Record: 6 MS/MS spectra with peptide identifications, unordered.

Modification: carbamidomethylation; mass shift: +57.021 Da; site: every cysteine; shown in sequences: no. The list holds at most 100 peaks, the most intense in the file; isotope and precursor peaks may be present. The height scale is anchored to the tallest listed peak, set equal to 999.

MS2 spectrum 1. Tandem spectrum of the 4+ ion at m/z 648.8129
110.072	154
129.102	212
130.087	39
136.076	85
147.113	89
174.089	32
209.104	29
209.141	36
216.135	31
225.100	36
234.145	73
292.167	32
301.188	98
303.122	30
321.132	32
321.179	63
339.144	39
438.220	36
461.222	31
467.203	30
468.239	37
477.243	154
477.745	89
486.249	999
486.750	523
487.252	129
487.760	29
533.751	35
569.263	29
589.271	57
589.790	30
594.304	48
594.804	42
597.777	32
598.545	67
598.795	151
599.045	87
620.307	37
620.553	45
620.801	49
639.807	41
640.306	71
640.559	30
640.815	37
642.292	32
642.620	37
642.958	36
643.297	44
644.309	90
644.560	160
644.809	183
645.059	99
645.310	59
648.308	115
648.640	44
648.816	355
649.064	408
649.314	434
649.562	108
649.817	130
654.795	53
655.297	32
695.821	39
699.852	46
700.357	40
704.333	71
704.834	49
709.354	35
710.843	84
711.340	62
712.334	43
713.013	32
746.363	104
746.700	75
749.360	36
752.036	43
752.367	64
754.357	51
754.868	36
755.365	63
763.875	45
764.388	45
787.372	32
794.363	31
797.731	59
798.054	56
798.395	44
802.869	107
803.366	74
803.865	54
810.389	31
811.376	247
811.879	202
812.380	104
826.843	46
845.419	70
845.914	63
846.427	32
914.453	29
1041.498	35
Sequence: NSHQNKGHYQNVVDVREEHSSK - 0.99
Annotated peaks: immonium H = 110.07, y1-H2O = 129.10, y1-NH3 = 130.09, immonium Y = 136.08, y1 = 147.11, a2 = 174.09, y2-H2O = 216.14, b4-H2O²⁺ = 225.10, y2 = 234.15, b3-H2O = 321.13, y3 = 321.18, b3 = 339.14, b4 = 467.20, y8-H2O²⁺ = 477.24, y8-H2O²⁺ isotope = 477.75, y8²⁺ = 486.25, y8²⁺ isotope = 486.75, y8²⁺ 2nd isotope = 487.25, b9²⁺ = 533.75, y5-H2O = 569.26, b10-NH3²⁺ = 589.27, b10²⁺ = 597.78, y20⁴⁺ = 598.55, y20⁴⁺ isotope = 598.80, y20⁴⁺ 2nd isotope = 599.05, y21⁴⁺ = 620.31, y21⁴⁺ isotope = 620.55, y21⁴⁺ 2nd isotope = 620.80, precursor-H2O⁴⁺ = 644.31, precursor-NH3⁴⁺ = 644.56, precursor-NH3⁴⁺ isotope = 644.81, precursor-NH3⁴⁺ 2nd isotope = 645.06, precursor-NH3⁴⁺ 3rd isotope = 645.31, precursor⁴⁺ = 648.82, precursor⁴⁺ isotope = 649.06, precursor⁴⁺ 2nd isotope = 649.31, precursor⁴⁺ 3rd isotope = 649.56, b11²⁺ = 654.80, b11²⁺ isotope = 655.30, b12-NH3²⁺ = 695.82, y12²⁺ = 699.85, y12²⁺ isotope = 700.36, b12²⁺ = 704.33, b12²⁺ isotope = 704.83, y18³⁺ = 709.35, b18³⁺ = 712.33, y19³⁺ = 752.04, y19³⁺ isotope = 752.37, y13-NH3²⁺ = 755.37, y13²⁺ = 763.88, y20³⁺ = 797.73, b14-NH3²⁺ = 802.87, b14-NH3²⁺ isotope = 803.37, b14-NH3²⁺ 2nd isotope = 803.87, b14²⁺ = 811.38, b14²⁺ isotope = 811.88, b14²⁺ 2nd isotope = 812.38, y14²⁺ = 845.42, y14²⁺ isotope = 845.91

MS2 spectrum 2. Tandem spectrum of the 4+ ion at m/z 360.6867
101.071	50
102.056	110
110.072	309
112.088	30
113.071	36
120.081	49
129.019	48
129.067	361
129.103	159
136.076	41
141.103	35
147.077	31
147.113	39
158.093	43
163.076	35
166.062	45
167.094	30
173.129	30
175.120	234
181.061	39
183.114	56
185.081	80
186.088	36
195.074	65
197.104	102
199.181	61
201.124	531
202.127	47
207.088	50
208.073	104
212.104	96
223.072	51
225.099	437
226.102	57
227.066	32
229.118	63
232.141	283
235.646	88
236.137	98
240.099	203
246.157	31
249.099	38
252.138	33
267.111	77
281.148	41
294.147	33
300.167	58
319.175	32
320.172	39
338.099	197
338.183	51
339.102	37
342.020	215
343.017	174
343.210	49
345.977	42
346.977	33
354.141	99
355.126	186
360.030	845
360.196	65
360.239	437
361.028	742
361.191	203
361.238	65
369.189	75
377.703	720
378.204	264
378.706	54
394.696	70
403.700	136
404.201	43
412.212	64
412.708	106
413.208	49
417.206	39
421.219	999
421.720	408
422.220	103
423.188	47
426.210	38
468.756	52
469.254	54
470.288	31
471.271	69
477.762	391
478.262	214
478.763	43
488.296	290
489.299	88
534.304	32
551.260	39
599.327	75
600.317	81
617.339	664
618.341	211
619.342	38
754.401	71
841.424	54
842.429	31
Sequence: EQDLLSHEQKGR - 0.99
Annotated peaks: immonium Q = 101.07, a1 = 102.06, immonium H = 110.07, immonium R-NH3 = 112.09, y1-NH3 = 158.09, internal LS-CO = 173.13, y1 = 175.12, internal LS-H2O = 183.11, internal SH-CO = 197.10, internal LS = 201.12, internal LS isotope = 202.13, internal SH-H2O = 207.09, internal SH = 225.10, internal SH isotope = 226.10, internal DL = 229.12, y2 = 232.14, y4-NH3²⁺ = 236.14, b2-H2O = 240.10, internal HE-H2O = 249.10, y6³⁺ = 252.14, internal HE = 267.11, y7³⁺ = 281.15, y5-H2O²⁺ = 300.17, internal LSH-H2O = 320.17, internal LSH = 338.18, y3-NH3 = 343.21, internal SHE = 354.14, b3-H2O = 355.13, y6-NH3²⁺ = 369.19, y6²⁺ = 377.70, y6²⁺ isotope = 378.20, y6²⁺ 2nd isotope = 378.71, y7-H2O²⁺ = 412.21, y7-NH3²⁺ = 412.71, y7-NH3²⁺ isotope = 413.21, y7²⁺ = 421.22, y7²⁺ isotope = 421.72, y7²⁺ 2nd isotope = 422.22, y8-H2O²⁺ = 468.76, y8-H2O²⁺ isotope = 469.25, y4-H2O = 470.29, y4-NH3 = 471.27, y8²⁺ = 477.76, y8²⁺ isotope = 478.26, y8²⁺ 2nd isotope = 478.76, y4 = 488.30, y4 isotope = 489.30, y9²⁺ = 534.30, y5-H2O = 599.33, y5-NH3 = 600.32, y5 = 617.34, y5 isotope = 618.34, y5 2nd isotope = 619.34, y6 = 754.40, y7 = 841.42, y7 isotope = 842.43

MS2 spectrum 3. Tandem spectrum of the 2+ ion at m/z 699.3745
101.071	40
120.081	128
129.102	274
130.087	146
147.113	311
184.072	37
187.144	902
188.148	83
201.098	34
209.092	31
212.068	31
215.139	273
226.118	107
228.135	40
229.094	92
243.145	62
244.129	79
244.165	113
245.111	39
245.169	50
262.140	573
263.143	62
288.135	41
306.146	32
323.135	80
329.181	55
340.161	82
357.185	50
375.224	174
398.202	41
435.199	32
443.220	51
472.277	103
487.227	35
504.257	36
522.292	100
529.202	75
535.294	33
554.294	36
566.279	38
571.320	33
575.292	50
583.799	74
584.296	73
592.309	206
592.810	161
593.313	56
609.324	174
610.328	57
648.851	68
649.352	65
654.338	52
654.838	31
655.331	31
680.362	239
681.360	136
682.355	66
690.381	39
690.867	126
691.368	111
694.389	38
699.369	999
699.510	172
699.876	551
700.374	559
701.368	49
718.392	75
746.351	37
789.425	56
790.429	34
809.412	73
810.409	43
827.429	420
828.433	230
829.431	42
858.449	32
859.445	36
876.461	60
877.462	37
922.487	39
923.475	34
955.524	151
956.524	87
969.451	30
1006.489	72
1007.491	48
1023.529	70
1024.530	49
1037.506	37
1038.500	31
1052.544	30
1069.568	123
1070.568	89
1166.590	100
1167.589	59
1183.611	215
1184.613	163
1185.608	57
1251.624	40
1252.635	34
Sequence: TLNNKFASFIDK - 0.99
Annotated peaks: immonium F = 120.08, y1-H2O = 129.10, y1-NH3 = 130.09, y1 = 147.11, a2 = 187.14, a2 isotope = 188.15, internal NN-CO = 201.10, b2 = 215.14, internal LN = 228.14, internal NN = 229.09, internal NK = 243.15, y2-H2O = 244.13, y2-NH3 = 245.11, y2 = 262.14, y2 isotope = 263.14, internal FAS-H2O = 288.14, internal FAS = 306.15, b3 = 329.18, internal NNK = 357.19, y3 = 375.22, b4 = 443.22, internal NNKF = 504.26, y4 = 522.29, b5-NH3 = 554.29, b5 = 571.32, y10-NH3²⁺ = 583.80, y10-NH3²⁺ isotope = 584.30, y10²⁺ = 592.31, y10²⁺ isotope = 592.81, y10²⁺ 2nd isotope = 593.31, y5 = 609.32, y5 isotope = 610.33, y11²⁺ = 648.85, y11²⁺ isotope = 649.35, y6 = 680.36, y6 isotope = 681.36, precursor-NH3²⁺ = 690.87, precursor-NH3²⁺ isotope = 691.37, b6-NH3 = 701.37, b6 = 718.39, b7 = 789.43, b7 isotope = 790.43, y7-H2O = 809.41, y7-H2O isotope = 810.41, y7 = 827.43, y7 isotope = 828.43, y7 2nd isotope = 829.43, b8-H2O = 858.45, b8 = 876.46, b8 isotope = 877.46, y8 = 955.52, y8 isotope = 956.52, b9 = 1023.53, b9 isotope = 1024.53, y9-NH3 = 1052.54, y9 = 1069.57, y9 isotope = 1070.57, y10-NH3 = 1166.59, y10-NH3 isotope = 1167.59, y10 = 1183.61, y10 isotope = 1184.61, y10 2nd isotope = 1185.61

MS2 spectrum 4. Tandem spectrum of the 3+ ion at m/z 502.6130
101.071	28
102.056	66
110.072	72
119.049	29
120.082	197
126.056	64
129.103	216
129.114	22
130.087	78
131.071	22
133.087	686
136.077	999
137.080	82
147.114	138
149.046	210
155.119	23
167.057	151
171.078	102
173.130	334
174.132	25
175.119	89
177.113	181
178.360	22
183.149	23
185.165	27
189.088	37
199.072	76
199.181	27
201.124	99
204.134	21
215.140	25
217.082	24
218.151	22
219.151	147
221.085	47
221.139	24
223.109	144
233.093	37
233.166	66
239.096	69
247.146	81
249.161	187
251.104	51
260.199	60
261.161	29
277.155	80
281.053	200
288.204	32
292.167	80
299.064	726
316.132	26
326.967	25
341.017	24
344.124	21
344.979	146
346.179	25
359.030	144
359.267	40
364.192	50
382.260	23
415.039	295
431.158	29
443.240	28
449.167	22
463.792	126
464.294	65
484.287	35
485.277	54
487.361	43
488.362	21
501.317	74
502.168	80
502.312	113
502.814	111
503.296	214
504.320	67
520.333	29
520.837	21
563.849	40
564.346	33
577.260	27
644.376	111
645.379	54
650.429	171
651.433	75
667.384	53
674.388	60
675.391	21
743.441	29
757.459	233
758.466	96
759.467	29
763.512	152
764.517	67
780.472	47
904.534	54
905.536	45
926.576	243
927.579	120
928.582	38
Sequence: ESYSIYIYKVLK - 0.99
Annotated peaks: a1 = 102.06, y1-H2O = 129.10, y1-NH3 = 130.09, immonium Y = 136.08, immonium Y isotope = 137.08, y1 = 147.11, a2 = 189.09, b2-H2O = 199.07, b2 = 217.08, y2 = 260.20, internal YSI-H2O = 346.18, y3 = 359.27, internal YSI = 364.19, y6²⁺ = 382.26, b4-H2O = 449.17, y7²⁺ = 463.79, y7²⁺ isotope = 464.29, y4 = 487.36, y4 isotope = 488.36, internal IYKV = 504.32, y8²⁺ = 520.33, y8²⁺ isotope = 520.84, y9²⁺ = 563.85, y9²⁺ isotope = 564.35, y5 = 650.43, y5 isotope = 651.43, y6 = 763.51, y6 isotope = 764.52, y7 = 926.58, y7 isotope = 927.58, y7 2nd isotope = 928.58

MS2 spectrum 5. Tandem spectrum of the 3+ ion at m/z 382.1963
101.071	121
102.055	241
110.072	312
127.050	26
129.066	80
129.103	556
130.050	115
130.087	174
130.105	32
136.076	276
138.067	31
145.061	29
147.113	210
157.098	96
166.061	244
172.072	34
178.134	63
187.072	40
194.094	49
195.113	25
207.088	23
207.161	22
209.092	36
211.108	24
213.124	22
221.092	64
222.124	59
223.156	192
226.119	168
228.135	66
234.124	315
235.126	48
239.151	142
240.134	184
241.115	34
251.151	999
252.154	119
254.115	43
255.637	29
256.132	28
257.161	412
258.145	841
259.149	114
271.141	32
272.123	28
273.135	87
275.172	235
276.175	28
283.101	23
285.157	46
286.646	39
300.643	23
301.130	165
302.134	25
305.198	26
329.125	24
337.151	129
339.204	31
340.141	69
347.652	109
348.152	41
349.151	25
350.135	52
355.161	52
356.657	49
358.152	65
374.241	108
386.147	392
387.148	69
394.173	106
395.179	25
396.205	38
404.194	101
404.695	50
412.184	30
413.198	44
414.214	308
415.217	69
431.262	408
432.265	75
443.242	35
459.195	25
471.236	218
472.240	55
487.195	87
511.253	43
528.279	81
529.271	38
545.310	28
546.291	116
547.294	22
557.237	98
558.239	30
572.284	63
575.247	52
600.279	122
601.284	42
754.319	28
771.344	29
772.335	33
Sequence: LHYGENGVQK - 0.99
Annotated peaks: immonium Q = 101.07, immonium E = 102.06, immonium H = 110.07, y1-H2O = 129.10, y1-NH3 = 130.09, y1-H2O isotope = 130.11, immonium Y = 136.08, y1 = 147.11, internal GV = 157.10, internal NG = 172.07, internal GE = 187.07, internal YG = 221.09, a2 = 223.16, internal VQ = 228.14, b2 = 251.15, b2 isotope = 252.15, y2-H2O = 257.16, y2-NH3 = 258.15, y2-NH3 isotope = 259.15, internal NGV = 271.14, internal HY-CO = 273.14, y2 = 275.17, y2 isotope = 276.18, internal GVQ = 285.16, b5²⁺ = 300.64, internal HY = 301.13, internal HY isotope = 302.13, internal YGE = 350.14, internal HYG = 358.15, y3 = 374.24, b3-H2O = 396.21, b3 = 414.21, b3 isotope = 415.22, y4 = 431.26, y4 isotope = 432.27, a4 = 443.24, b4 = 471.24, b4 isotope = 472.24, internal HYGE = 487.20, y5-NH3 = 528.28, y5 = 545.31, a5 = 572.28, b5 = 600.28, b5 isotope = 601.28, b7-NH3 = 754.32, b7 = 771.34

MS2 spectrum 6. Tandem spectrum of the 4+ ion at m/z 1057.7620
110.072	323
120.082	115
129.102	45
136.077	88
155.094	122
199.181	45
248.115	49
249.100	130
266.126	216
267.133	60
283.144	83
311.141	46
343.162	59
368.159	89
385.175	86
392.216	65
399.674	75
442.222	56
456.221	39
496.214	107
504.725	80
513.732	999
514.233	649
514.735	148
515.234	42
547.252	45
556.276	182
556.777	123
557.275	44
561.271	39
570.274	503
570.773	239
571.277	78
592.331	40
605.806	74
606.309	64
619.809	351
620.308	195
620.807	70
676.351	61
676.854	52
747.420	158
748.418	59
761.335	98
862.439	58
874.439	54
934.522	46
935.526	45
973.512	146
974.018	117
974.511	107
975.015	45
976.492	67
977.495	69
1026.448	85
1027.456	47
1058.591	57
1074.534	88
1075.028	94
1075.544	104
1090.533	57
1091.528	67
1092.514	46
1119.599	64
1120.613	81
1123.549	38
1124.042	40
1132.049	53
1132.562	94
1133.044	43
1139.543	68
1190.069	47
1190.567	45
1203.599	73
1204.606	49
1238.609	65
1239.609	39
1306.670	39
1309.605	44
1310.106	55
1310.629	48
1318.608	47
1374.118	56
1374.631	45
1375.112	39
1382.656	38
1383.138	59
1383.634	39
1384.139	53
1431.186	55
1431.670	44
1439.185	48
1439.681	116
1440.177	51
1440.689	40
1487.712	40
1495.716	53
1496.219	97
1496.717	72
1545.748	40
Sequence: HQHGSHGGLDIVIIEQEDDSDRHLAQHLNNDRNPLFT - 0.99
Annotated peaks: immonium H = 110.07, immonium F = 120.08, b2-H2O = 248.12, b2-NH3 = 249.10, b2 = 266.13, y2 = 267.13, internal GGLD = 343.16, b3-H2O = 385.18, b8²⁺ = 399.67, b9²⁺ = 456.22, b10-H2O²⁺ = 504.73, b10²⁺ = 513.73, b10²⁺ isotope = 514.23, b10²⁺ 2nd isotope = 514.74, b10²⁺ 3rd isotope = 515.23, b11-H2O²⁺ = 561.27, b11²⁺ = 570.27, b11²⁺ isotope = 570.77, b11²⁺ 2nd isotope = 571.28, b12²⁺ = 619.81, b12²⁺ isotope = 620.31, b12²⁺ 2nd isotope = 620.81, b13²⁺ = 676.35, b13²⁺ isotope = 676.85, y6 = 747.42, y6 isotope = 748.42, y7 = 862.44, y16²⁺ = 973.51, y16²⁺ isotope = 974.02, y8 = 976.49, y8 isotope = 977.50, b10 = 1026.45, b10 isotope = 1027.46, y18²⁺ = 1074.53, y18²⁺ isotope = 1075.03, y9 = 1090.53, y9 isotope = 1091.53, y19-NH3²⁺ = 1123.55, y19-NH3²⁺ isotope = 1124.04, y19²⁺ = 1132.05, b11 = 1139.54, y10 = 1203.60, y10 isotope = 1204.61, b12 = 1238.61, b12 isotope = 1239.61, y22-NH3²⁺ = 1309.61, y22-NH3²⁺ isotope = 1310.11, y23-NH3²⁺ = 1374.12, y23-NH3²⁺ isotope = 1374.63, y23²⁺ = 1382.66, y24²⁺ = 1439.19, y24²⁺ isotope = 1439.68, y24²⁺ 2nd isotope = 1440.18, y24²⁺ 3rd isotope = 1440.69, y25²⁺ = 1495.72, y25²⁺ isotope = 1496.22, y25²⁺ 2nd isotope = 1496.72

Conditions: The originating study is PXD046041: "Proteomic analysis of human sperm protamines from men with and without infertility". Origin (species): Homo sapiens. The proteins were cleaved with trypsin. Note that the instrument was Orbitrap Fusion Lumos.